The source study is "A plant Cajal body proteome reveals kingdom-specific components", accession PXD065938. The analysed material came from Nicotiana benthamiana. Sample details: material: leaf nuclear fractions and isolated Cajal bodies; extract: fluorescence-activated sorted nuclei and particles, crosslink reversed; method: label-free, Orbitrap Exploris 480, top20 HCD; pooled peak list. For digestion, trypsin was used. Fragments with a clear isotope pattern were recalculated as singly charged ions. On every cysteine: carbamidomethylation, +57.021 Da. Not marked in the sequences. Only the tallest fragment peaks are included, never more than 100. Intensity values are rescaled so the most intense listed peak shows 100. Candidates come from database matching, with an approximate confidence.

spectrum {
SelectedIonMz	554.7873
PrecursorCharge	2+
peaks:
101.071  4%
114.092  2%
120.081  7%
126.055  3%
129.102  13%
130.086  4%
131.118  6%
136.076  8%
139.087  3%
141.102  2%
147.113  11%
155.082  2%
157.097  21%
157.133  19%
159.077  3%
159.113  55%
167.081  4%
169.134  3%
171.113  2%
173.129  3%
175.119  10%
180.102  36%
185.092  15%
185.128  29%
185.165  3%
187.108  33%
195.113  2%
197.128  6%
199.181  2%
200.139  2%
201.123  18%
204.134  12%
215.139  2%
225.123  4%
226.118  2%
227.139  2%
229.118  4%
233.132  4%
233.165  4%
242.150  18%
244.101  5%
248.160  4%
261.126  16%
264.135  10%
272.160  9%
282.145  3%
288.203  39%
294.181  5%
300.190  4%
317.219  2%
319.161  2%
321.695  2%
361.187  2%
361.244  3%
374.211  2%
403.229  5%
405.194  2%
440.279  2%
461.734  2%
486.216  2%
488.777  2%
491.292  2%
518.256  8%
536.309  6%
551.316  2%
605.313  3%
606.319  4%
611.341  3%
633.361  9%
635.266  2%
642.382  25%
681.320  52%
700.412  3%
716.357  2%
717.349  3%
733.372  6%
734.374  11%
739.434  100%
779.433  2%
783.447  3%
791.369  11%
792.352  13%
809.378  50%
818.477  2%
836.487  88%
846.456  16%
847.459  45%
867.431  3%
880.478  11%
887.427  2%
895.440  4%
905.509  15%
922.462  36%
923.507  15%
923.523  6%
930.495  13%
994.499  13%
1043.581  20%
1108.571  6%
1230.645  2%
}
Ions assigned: [(175.12, "y1"), (288.20, "y2"), (403.23, "y3"), (518.26, "y4"), (681.32, "y5"), (809.38, "y6"), (405.19, "y6^2"), (922.46, "y7"), (461.73, "y7^2"), (187.11, "b2"), (300.19, "b3"), (791.37, "y6-H2O"), (792.35, "y6-NH3"), (159.11, "a2"), (101.07, "imm Q"), (136.08, "imm Y")]
Leading candidate: SVIQYDDIR
Match confidence: 99%
Other possibilities: none found
Modifications: none
Molecular formula: C48H77N13O17
Calculated mass: 1107.5560 Da
Bond coverage: 7 of 8
Neutral mass: 1107.560 Da